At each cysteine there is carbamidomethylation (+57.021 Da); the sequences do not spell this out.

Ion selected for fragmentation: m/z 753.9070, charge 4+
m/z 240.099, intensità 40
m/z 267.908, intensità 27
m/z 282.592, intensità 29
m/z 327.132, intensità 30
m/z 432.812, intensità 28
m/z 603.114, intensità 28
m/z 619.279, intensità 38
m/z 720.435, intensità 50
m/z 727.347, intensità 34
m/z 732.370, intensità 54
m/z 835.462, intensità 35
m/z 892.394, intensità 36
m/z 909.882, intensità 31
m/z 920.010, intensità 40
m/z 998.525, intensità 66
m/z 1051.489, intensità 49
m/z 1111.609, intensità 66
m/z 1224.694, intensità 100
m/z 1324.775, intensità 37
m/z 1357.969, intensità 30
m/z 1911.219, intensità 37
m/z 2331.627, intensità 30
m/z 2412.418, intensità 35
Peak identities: y7 (720.435); y8 (835.462); y9 (998.525); y10 (1111.609); y11 (1224.694); b5 (619.279); b6 (732.370); b7 (892.394); b2-17 (240.099); b3-17 (327.132)
Best candidate: QQSQFLCLAVQEGSLVLLYDFGAGLKK
Confidence: 90%
Formula: C137H218N34O40S; Theoretical neutral mass: 3011.5790 Da; Error: +6.6 ppm; Explained intensity: 54%; Protein: Laminin subunit alpha-5 (LAMA5, O15230); Location: 2984-3010; Species: Homo sapiens; Neutral mass: 3011.599 Da

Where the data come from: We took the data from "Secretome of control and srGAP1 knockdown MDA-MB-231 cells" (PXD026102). The sample is from Homo sapiens. Experimental condition: strain: MDA-MB-231; material: conditioned medium (secretome); health: breast cancer; time: 48 h conditioning. The protein sample was treated with trypsin for digestion. These spectra were measured on Q Exactive HF.